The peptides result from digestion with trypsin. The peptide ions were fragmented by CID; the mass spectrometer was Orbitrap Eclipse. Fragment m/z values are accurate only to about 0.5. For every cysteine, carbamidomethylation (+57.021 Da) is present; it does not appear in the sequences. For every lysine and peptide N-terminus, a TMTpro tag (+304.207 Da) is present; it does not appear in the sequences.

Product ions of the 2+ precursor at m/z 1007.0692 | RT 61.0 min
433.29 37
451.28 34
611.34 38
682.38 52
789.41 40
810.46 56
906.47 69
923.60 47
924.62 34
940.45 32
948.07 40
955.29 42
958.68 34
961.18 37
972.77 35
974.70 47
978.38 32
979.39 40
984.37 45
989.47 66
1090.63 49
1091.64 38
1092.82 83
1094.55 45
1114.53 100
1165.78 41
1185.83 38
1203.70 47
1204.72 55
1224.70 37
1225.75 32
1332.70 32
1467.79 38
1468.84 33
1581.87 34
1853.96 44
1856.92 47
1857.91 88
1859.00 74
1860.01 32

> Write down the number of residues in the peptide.
A total of 13 residues.

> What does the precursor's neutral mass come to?
Multiplying (m/z − 1.00728) by 2 gives a neutral mass of 2012.124 Da.

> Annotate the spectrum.
451.28 y1 +K, 611.34 y2 +C, 682.38 y3 +A, 810.46 y4 +Q, 923.60 y5 +I, 1224.70 y8 +TEA, 1467.79 y11 +GSV, 433.29 b1 +Q, 789.41 b5, 1090.63 b8 +TEA, 1203.70 b9 +I, 924.62 y5 isotope, 1091.64 b8 isotope, 1225.75 y8 isotope, 1468.84 y11 isotope

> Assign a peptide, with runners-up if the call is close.
QIGSVTEAIQACK
How sure: confident, 99%
Not ruled out: none found